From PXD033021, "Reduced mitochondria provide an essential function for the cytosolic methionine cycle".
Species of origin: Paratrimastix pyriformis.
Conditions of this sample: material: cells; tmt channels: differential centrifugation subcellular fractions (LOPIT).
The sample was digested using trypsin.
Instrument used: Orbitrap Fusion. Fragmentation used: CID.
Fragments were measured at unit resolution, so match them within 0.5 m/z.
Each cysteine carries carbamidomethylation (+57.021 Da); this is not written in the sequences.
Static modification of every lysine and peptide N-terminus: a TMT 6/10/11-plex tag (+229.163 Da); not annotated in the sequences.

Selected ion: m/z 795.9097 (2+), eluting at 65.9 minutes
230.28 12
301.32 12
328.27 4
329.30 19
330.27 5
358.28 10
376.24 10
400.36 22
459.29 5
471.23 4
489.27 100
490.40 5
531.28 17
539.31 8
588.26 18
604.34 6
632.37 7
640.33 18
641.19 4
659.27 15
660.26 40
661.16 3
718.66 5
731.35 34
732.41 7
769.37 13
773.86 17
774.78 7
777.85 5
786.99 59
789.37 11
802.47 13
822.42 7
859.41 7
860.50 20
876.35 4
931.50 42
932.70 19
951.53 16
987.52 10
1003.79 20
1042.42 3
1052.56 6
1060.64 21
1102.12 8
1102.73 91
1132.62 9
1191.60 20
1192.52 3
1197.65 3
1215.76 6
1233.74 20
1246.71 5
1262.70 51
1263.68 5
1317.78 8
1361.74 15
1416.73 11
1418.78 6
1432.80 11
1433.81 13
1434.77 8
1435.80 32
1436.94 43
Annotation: 489.27: y5 | 604.34: y6 +D | 789.37: y8 +GQ | 860.50: y9 +A | 931.50: y10 +A | 1060.64: y11 +E | 1191.60: y12 +M | 1262.70: y13 +A | 329.30: b1 +V | 400.36: b2 +A | 531.28: b3 +M | 660.26: b4 +E | 731.35: b5 +A | 802.47: b6 +A | 859.41: b7 +G | 987.52: b8 +Q | 1102.73: b9 +D | 1246.71: b11 +GS | 1317.78: b12 +A | 1416.73: b13 +V | 328.27: y3-17 | 471.23: y5-18 | 1042.42: y11-18 | 301.32: a1 | 632.37: a4 | 786.99: prec-18^2+ | 490.40: y5 isotope | 661.16: b4 isotope | 1192.52: y12 isotope | 1263.68: y13 isotope
Best match: VAMEAAGQDGSAVR
Match confidence: 0.99
Theoretical neutral mass: 1589.8034 Da; Precursor mass error: +0.9 ppm; Intensity explained: 62%; Bonds covered: 12 of 13; Species: Paratrimastix pyriformis; Stretches of unproven order: G10-S11